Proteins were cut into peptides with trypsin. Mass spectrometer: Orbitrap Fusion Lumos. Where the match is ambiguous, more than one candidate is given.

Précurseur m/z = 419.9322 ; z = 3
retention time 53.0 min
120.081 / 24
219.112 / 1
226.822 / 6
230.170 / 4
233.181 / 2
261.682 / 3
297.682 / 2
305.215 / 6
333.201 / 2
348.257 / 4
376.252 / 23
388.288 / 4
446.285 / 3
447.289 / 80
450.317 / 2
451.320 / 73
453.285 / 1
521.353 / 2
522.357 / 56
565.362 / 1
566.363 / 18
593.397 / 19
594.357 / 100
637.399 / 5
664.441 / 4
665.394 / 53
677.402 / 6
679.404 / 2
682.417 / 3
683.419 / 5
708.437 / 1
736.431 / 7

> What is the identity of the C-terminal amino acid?
That is lysine (K).

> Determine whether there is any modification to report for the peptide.
Yes, list a TMTpro tag on the N-terminus and a TMTpro tag on K7.

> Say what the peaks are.
451.320: y1
522.357: y2
261.682: y2^2+
593.397: y3
376.252: b1
447.289: b2
594.357: b3
665.394: b4
736.431: b5
348.257: a1
566.363: a3
637.399: a4
708.437: a5
219.112: int AF
120.081: imm. F
305.215: tag ion

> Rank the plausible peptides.
[TMTpro]-AAFAAAK[TMTpro] [very strong]

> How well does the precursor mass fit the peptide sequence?
Calc. m/z 419.9319, error +0.8 ppm.

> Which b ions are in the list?
b1, b2, b3, b4 and b5.

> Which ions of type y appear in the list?
y1, y2 and y3.

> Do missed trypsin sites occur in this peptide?
Count: 0.